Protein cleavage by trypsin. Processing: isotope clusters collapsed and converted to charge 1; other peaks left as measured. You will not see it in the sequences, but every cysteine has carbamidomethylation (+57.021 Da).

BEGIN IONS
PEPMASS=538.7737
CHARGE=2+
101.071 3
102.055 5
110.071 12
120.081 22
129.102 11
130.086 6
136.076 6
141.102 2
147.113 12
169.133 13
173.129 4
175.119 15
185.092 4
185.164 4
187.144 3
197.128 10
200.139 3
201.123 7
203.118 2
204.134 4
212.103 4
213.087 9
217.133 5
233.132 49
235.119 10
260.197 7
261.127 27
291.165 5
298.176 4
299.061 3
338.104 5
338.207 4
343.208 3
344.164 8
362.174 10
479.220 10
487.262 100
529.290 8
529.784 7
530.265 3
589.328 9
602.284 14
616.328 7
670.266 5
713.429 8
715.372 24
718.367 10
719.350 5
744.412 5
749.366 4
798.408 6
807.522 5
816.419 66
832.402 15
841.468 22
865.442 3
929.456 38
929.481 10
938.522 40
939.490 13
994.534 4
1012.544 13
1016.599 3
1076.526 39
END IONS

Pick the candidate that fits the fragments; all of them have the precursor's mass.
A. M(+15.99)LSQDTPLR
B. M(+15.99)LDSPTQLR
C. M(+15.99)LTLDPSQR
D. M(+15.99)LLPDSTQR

Candidate C. Matched b and y ions: 3 for A, 3 for B, 7 for C and 3 for D.

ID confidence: 99%
Assignments: y1 = 175.119, y4 = 487.262, y5 = 602.284, y6 = 715.372, y7 = 816.419, b2 = 261.127, b3 = 362.174, y7-H2O = 798.408, b2-CH4SO = 197.128, b3-CH4SO = 298.176, b3-H2O = 344.164, a2 = 233.132, prec-NH3++ = 530.265, internal PS = 185.092, internal DP = 213.087, immonium Q = 101.071